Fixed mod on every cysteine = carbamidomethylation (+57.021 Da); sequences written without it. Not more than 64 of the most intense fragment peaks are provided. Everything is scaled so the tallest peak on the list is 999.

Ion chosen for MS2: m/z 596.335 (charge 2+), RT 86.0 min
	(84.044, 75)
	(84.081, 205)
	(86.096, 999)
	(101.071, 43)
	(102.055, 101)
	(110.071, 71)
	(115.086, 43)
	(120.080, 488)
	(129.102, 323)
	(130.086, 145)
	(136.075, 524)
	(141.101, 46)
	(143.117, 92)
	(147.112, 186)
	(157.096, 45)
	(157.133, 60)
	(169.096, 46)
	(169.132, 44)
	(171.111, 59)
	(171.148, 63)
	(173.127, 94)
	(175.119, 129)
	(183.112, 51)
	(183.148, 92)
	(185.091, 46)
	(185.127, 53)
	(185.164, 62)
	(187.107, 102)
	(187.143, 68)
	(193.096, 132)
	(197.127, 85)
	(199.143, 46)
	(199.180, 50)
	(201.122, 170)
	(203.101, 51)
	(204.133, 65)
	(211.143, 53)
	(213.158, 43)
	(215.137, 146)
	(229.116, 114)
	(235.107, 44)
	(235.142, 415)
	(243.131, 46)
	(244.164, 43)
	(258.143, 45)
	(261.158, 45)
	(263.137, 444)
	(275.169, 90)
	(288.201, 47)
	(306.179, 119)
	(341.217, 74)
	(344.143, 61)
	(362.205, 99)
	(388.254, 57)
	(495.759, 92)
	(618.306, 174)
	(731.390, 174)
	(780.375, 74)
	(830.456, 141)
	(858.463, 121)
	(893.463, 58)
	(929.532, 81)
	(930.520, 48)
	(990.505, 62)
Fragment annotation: Imm-K-NH3 at 84.08, Imm-L/I at 86.10, y1-H2O at 129.10, y1-NH3 at 130.09, Imm-Y at 136.08, y1 at 147.11, internal IA-CO at 157.13, internal VV-CO at 171.15, internal IA at 185.13, internal VL-CO at 185.16, y2-NH3 at 187.11, internal VV at 199.14, internal LN[Deamidated]-CO at 201.12, y2 at 204.13, internal VL at 213.16, internal LN[Deamidated] at 229.12, a2 at 235.14, y3-NH3 at 258.14, b2 at 263.14, y3 at 275.17, internal LN[Deamidated]D at 344.14, b3 at 362.21, y4 at 388.25, y6 at 618.31, y7 at 731.39, y8 at 830.46, y9 at 929.53
Candidate: VYVVLN[Deamidated]DIAGK (confidence 0.95)
Formula: C55H90N12O17
Bond coverage: 8 of 10
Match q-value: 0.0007
Precursor neutral mass: 1190.655 Da
Residues the ladder does not order: V1-Y2, N6-D7

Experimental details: Proteolysis: trypsin. The measurements used Q Exactive Plus as the mass spectrometer and HCD for fragmentation.